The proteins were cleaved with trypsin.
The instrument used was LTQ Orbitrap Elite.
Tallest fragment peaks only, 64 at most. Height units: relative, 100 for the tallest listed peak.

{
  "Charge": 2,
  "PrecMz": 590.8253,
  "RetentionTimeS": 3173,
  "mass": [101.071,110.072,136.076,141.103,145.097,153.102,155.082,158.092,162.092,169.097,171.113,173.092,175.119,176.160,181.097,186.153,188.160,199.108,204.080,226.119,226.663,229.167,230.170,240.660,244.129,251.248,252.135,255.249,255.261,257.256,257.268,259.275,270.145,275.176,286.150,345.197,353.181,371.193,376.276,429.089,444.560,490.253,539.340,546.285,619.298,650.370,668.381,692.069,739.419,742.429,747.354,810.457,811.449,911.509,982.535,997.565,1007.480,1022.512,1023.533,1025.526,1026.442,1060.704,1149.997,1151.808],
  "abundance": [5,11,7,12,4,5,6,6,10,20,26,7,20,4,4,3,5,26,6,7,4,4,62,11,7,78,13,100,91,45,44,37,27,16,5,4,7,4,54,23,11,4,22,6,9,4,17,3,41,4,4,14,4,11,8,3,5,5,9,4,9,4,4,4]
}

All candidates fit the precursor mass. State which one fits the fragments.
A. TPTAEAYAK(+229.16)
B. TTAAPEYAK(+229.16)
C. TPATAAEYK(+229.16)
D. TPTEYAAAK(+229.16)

Answer: C
Matched b and y ions per candidate: 5 for A, 2 for B, 10 for C and 3 for D.

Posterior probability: 0.99
Assigned peaks: 376.28 y1 | 539.34 y2 | 668.38 y3 | 739.42 y4 | 810.46 y5 | 911.51 y6 | 982.54 y7 | 199.11 b2 | 270.15 b3 | 371.19 b4 | 650.37 y3-H2O | 181.10 b2-H2O | 252.14 b3-H2O | 353.18 b4-H2O | 171.11 a2 | 226.12 ATA-H2O internal | 244.13 ATA internal | 136.08 immonium Y | 230.17 intact tag